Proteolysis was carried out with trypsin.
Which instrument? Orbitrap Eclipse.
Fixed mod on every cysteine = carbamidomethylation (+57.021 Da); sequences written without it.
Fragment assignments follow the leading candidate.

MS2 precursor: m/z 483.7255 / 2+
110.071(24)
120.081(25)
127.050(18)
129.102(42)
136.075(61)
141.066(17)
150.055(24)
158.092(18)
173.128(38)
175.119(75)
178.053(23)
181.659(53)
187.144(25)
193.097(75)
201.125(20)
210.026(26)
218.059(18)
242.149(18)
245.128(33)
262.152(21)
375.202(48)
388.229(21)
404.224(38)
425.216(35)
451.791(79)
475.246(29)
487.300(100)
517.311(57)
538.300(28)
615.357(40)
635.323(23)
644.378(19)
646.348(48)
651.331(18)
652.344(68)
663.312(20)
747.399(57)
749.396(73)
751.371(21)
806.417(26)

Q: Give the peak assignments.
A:
* 175.119 = y1
* 749.396 = y6
* 652.344 = y5
* 136.075 = imm Y
* 375.202 = y6²⁺
* 425.216 = y3
* 245.128 = y2-NH3
* 538.300 = y4
* 806.417 = y7
* 635.323 = y5-NH3
* 262.152 = y2
* 158.092 = y1-NH3
* 218.059 = b2

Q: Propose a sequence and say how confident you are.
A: CGPNLYSR
Confidence: high, 99%

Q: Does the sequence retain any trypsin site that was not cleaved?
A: No, none.

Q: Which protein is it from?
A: Coproporphyrin III ferrochelatase (cpfC, P9WNE3), residues 182 to 189.

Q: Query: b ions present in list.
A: b2.